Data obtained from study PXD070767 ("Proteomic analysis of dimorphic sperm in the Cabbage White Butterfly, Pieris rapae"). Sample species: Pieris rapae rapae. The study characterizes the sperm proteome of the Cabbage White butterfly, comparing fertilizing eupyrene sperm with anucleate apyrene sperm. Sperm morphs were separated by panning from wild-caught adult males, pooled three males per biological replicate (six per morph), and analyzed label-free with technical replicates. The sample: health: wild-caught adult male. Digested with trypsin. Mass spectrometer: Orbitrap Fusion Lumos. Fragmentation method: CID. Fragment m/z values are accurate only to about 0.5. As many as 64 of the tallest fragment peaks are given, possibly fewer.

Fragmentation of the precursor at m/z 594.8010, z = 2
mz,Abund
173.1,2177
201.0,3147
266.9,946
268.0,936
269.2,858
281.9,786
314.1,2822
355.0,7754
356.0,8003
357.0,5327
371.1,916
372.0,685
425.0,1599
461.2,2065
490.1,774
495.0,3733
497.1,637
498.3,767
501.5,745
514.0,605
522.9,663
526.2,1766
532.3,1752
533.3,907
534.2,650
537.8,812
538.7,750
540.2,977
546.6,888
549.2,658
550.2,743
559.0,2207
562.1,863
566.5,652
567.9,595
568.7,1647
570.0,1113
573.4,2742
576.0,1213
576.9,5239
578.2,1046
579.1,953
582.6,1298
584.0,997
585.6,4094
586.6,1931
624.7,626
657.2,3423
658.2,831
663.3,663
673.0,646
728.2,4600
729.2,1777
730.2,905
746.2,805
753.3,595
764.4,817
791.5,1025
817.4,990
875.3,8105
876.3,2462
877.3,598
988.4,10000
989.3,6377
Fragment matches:
425.0  y3 +YDK
526.2  y4 +T
657.2  y5 +M
728.2  y6 +A
875.3  y7 +F
988.4  y8 +L
495.0  y8++
201.0  b2 +SI
314.1  b3 +L
461.2  b4 +F
532.3  b5 +A
663.3  b6 +M
764.4  b7 +T
173.1  a2
585.6  p-H2O++
658.2  y5 13C
729.2  y6 13C
876.3  y7 13C
989.3  y8 13C
First choice: SILFAMTYDK
Conf.: very strong
Modifications: none | Matched intensity: 49% | Bond coverage: 6 of 9 | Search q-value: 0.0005 | Order not fixed by the main ion series: S1-I2, Y8-K10